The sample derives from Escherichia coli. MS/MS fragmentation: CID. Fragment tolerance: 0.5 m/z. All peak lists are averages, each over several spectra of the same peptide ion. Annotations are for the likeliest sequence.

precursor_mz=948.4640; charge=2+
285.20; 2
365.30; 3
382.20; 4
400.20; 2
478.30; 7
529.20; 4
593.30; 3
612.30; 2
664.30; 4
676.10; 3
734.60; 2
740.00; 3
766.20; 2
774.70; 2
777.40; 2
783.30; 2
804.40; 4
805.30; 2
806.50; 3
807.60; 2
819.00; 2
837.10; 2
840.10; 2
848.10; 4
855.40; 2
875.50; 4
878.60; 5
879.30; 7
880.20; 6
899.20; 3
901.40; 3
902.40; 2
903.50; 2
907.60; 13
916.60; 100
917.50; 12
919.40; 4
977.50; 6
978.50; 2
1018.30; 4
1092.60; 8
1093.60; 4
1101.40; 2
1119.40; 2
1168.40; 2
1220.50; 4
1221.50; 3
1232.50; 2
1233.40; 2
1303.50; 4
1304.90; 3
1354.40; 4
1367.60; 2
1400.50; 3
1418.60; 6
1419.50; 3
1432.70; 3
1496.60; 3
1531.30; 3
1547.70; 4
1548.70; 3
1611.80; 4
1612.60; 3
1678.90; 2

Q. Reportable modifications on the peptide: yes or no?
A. Affirmative: oxidation on M5.

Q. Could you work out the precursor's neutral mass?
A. Result 1894.913 Da; calc: (m/z − 1.00728) × 2.

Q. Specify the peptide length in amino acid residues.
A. Its length is 16 residues.

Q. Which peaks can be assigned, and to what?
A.
365.30,y3 +FAK
478.30,y4 +L
593.30,y5 +D
664.30,y6 +A
777.40,y7 +I
878.60,y8 +T
977.50,y9 +V
1092.60,y10 +D
1611.80,y14
806.50,y14 2+
285.20,b2 +HF
400.20,b3 +D
529.20,b4 +E
676.10,b5 +M(ox)
804.40,b6 +K
919.40,b7 +D
1018.30,b8 +V
1119.40,b9 +T
1232.50,b10 +I
1303.50,b11 +A
1418.60,b12 +D
382.20,b3-H2O
901.40,b7-H2O
1400.50,b12-H2O
805.30,b6 13C
978.50,y9 13C
1093.60,y10 13C
1419.50,b12 13C

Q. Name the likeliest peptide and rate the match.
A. HFDEM(ox)KDVTIADLFAK
Certainty: confident
Could also be: none in contention

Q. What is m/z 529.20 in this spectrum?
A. m/z 529.20 is due to b4, that is, the first 4 residues (HFDE), charge 1+.

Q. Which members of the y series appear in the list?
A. y3, y4, y5, y6, y7, y8, y9, y10 and y14.

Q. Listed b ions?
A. b2, b3, b4, b5, b6, b7, b8, b9, b10, b11 and b12.